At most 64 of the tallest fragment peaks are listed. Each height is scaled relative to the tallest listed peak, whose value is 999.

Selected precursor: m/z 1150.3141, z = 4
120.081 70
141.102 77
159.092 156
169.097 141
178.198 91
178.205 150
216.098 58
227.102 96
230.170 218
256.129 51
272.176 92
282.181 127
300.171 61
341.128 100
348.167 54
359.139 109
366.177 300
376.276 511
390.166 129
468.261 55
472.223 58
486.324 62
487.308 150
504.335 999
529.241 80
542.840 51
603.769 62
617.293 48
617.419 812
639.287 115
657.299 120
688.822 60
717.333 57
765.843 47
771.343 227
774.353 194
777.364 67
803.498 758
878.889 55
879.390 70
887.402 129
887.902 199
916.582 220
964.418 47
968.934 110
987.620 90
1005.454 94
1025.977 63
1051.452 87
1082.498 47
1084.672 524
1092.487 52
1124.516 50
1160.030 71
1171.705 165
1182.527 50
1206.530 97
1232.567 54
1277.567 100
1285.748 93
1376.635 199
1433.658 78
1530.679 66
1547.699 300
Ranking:
1. DLHYQNPHSNAVGNPEYLNTAQPTC[+57.0215]LSSGFNSPALWIQK[+229.1629] - 0.99
Formula: C201[13C]4H306N55[15N]O63S; Calculated mass: 4597.2288 Da; Precursor mass error: -0.3 ppm; Bond coverage: 24 of 38; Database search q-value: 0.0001; Species: Mus musculus
Ion assignments: 376.276 (y1), 504.335 (y2), 617.419 (y3), 803.498 (y4), 916.582 (y5), 987.620 (y6), 1084.672 (y7), 542.840 (y7++), 1171.705 (y8), 1285.748 (y9), 366.177 (b3), 529.241 (b4), 657.299 (b5), 771.343 (b6), 1005.454 (b8), 1092.487 (b9), 1206.530 (b10), 603.769 (b10++), 1277.567 (b11), 639.287 (b11++), 1376.635 (b12), 688.822 (b12++), 1433.658 (b13), 717.333 (b13++), 1547.699 (b14), 774.353 (b14++), 887.402 (b16++), 968.934 (b17++), 1082.498 (b19++), 1232.567 (b22++), 486.324 (y2-H2O), 487.308 (y2-NH3), 348.167 (b3-H2O), 1530.679 (b14-NH3), 765.843 (b14-NH3++), 878.889 (b16-NH3++), 1124.516 (b20-NH3++), 1160.030 (b21-NH3++), 141.102 (int PA-CO), 169.097 (int PA), 216.098 (int NT), 227.102 (int PE), 256.129 (int SPA), 272.176 (int LW-CO), 282.181 (int PAL), 300.171 (int LW), 341.128 (int PTC[+57.0215]-H2O), 359.139 (int PTC[+57.0215]), 390.166 (int PEY), 468.261 (int PALW), 472.223 (int PTC[+57.0215]L), 617.293 (int PEYLN), 120.081 (imm. F), 159.092 (imm. W), 230.170 (tag ion), 879.390 (b16-NH3++ 13C), 887.902 (b16++ 13C)

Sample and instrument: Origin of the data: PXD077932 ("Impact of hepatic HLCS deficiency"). Biological source: Mus musculus. Proteins were digested with trypsin. For these measurements the instrument was Orbitrap Fusion Lumos and fragmentation was done by HCD.